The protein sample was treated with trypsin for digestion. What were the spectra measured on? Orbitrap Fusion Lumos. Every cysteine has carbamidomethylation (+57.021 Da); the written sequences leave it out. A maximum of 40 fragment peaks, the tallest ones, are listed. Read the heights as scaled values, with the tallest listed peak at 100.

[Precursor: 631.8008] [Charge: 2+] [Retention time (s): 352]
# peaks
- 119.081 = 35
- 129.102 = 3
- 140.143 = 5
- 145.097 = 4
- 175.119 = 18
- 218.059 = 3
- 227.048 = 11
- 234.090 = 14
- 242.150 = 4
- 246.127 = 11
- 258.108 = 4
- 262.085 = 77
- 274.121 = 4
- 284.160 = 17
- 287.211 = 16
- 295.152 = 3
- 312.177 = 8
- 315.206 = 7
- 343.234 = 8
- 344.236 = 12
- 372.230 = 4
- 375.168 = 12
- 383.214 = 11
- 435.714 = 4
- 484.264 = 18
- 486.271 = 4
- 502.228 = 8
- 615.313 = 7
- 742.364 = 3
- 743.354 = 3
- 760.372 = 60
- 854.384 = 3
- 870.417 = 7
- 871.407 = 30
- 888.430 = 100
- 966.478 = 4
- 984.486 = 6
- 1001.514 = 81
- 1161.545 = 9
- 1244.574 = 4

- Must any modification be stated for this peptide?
  No.

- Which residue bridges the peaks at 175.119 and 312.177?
  The spacing comes out at 137.058. That corresponds to histidine (H), residue mass 137.059.

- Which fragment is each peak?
  175.119: y1 +R, 312.177: y2 +H, 383.214: y3 +A, 484.264: y4 +T, 760.372: y6 +EF, 888.430: y7 +Q, 1001.514: y8 +I, 1161.545: y9 +C, 262.085: b2 +TC, 375.168: b3 +I, 295.152: y2-NH3, 742.364: y6-H2O, 870.417: y7-H2O, 871.407: y7-NH3, 435.714: y7-H2O^2, 984.486: y8-NH3, 234.090: a2, 242.150: int(IQ), 246.127: int(CI-CO), 258.108: int(QE), 274.121: int(CI)

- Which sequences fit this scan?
  TCIQEFTAHR (0.99)

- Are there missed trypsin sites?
  It has none.

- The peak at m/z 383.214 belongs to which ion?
  The peak at m/z 383.214 belongs to y3, i.e. the last 3 residues (AHR), charge 1+.

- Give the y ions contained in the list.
  y1, y2, y3, y4, y6, y7, y8 and y9.

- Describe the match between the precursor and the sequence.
  Theoretical m/z = 631.8010, thus error = -0.2 ppm.